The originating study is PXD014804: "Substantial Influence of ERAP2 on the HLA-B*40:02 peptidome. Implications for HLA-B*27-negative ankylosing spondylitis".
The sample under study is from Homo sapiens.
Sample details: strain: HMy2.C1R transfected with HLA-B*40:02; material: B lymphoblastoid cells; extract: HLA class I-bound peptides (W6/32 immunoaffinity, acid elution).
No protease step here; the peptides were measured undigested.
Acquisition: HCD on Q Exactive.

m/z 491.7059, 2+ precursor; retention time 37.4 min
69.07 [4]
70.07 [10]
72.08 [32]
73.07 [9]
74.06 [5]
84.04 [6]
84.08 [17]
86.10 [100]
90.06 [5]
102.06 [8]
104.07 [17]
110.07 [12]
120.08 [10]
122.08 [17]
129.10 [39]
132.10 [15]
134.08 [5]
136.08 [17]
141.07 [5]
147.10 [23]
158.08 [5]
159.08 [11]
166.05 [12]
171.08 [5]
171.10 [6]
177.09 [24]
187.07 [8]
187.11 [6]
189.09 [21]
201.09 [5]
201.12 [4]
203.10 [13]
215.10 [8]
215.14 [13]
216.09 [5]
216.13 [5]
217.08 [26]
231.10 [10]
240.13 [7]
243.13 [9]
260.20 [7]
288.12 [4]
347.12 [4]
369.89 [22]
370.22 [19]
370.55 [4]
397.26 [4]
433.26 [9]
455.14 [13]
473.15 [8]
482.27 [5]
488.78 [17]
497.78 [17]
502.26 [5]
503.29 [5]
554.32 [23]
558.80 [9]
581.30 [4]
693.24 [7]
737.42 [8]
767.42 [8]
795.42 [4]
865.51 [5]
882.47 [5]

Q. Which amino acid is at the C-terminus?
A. A, alanine.

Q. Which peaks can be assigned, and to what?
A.
* 74.06 = a1
* 84.04 = imm E-18
* 86.10 = imm L/I
* 90.06 = y1
* 102.06 = imm E
* 159.08 = y2-18
* 177.09 = y2
* 203.10 = a2
* 231.10 = b2
* 693.24 = b6

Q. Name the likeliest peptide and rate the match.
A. TEAEDM[Oxidation]ISA (0.99)

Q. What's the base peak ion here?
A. The peak at m/z 86.10 comes from imm L/I, that is, the immonium ion of leucine or isoleucine.

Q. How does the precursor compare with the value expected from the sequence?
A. Calculated m/z 491.7053 implies an error of +1.2 ppm.

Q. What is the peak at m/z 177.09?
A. The signal at m/z 177.09 corresponds to y2, namely the last 2 residues (SA), charge 1+.